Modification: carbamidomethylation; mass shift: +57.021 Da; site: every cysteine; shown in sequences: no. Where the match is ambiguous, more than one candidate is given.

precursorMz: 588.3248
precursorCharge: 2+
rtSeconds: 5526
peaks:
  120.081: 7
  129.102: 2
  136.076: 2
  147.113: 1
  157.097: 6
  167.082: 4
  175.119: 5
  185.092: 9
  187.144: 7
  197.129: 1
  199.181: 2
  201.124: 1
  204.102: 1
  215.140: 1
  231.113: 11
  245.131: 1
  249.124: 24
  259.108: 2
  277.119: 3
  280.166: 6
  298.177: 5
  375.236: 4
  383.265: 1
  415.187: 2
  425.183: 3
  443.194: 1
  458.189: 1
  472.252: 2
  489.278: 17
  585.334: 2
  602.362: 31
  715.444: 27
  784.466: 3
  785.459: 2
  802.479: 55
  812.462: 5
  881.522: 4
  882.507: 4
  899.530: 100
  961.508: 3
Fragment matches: y1 +R 175.119; y3 +SL 375.236; y4 +N 489.278; y5 +L 602.362; y6 +L 715.444; y7 +S 802.479; y8 +P 899.530; b2 +EF 277.119; y4-NH3 472.252; y5-NH3 585.334; y7-H2O 784.466; y7-NH3 785.459; y8-H2O 881.522; y8-NH3 882.507; b2-H2O 259.108; b4-H2O 443.194; a2 249.124; internal PS-CO 157.097; internal PS-H2O 167.082; internal PS 185.092; internal SL 201.124; internal FP 245.131; internal PSL-H2O 280.166; internal PSL 298.177; Imm-F 120.081
Sequences that fit:
- EFPSLLNSLR (confident, 99%)
Theoretical neutral mass: 1174.6346 Da; Explained intensity: 88%; Protein match: (S)-3-amino-2-methylpropionate transaminase (g.39442, A0A1B6FKA1); Residues: 423-432; Neutral mass: 1174.635 Da; Order not fixed by the main ion series: E1-F2, S8-L9

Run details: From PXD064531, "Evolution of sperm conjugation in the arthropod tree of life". Spermatostyles microdissected from seminal vesicles, sperm removed, solubilised in Laemmli buffer, separated by SDS-PAGE into 4 slices, in-gel trypsin digestion; nanoLC C18 90 min gradient on Orbitrap Fusion Lumos, data-dependent top-20 CID MS/MS. Sample details: organism: Cuerna striata; material: spermatostyles (pooled from several males); extract: SDS-PAGE gel slice, in-gel tryptic digest; fraction: gel slice 2. enzyme=trypsin. Instrument = Orbitrap Fusion Lumos.